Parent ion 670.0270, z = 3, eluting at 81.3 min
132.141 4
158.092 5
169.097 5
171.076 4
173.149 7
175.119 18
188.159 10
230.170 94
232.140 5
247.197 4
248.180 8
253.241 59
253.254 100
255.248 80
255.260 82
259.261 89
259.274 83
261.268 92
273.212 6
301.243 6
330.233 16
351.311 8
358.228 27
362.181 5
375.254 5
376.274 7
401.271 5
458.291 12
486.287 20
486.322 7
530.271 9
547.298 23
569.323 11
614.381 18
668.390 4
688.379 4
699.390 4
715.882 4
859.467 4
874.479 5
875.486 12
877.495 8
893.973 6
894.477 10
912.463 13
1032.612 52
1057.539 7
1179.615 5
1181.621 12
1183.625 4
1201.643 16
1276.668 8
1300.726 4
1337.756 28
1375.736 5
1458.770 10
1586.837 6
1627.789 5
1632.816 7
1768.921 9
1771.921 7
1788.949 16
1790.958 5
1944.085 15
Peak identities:
158.092	y1-NH3
175.119	y1
230.170	cleaved tag
232.140	y2
330.233	a1
358.228	b1
362.181	y3-NH3
458.291	a2
486.287	b2
530.271	y5-NH3
547.298	y5
569.323	b3-CH4SO
668.390	b4-CH4SO
688.379	y11 2+
912.463	b6-CH4SO
1032.612	y8
1586.837	y13-CH4SO
Rank 1: [+229.1629]-QQM[+15.9949]VEDGAK[+229.1629]PAFGR
Chance of being right: 0.99
Runners-up: n/a
Modifications: a TMT 6/10/11-plex tag on the N-terminus, oxidation on M3 and a TMT 6/10/11-plex tag on K9 | Chemical formula: C81[13C]8H144N22[15N]2O26S | Calculated monoisotopic mass: 2007.0613 Da | Error: -1.1 ppm | Intensity explained: 26% | Measured neutral mass: 2007.059 Da | Residues whose order the peaks leave open: V4-D6, G7-K9, P10-F12

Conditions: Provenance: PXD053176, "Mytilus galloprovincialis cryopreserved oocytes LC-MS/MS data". Material from Mytilus galloprovincialis was analysed. Sample details: material: oocytes; multiplexed conditions: seawater control, DMSO 1.5 M, ethylene glycol 1.5 M, each cryoprotectant with flash freezing or monitored slow freezing; fraction: 5. Proteins were proteolysed with trypsin. The experiment used LTQ Orbitrap Elite as its mass spectrometer.